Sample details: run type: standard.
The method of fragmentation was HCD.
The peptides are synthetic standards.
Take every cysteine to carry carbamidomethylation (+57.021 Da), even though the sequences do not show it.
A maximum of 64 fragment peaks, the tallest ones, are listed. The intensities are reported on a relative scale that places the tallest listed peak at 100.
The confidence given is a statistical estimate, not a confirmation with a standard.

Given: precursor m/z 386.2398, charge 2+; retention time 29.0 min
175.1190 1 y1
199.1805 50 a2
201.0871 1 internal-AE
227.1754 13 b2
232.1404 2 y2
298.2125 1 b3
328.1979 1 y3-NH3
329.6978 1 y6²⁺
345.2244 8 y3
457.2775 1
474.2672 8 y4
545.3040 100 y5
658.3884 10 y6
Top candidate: LIAELGR
Est. probability: 0.99
Other possibilities: none
PTMs: none
Molecular formula: C34H62N10O10
Calculated mass: 770.4650 Da
Explained intensity: 99%
Precursor neutral mass: 770.465 Da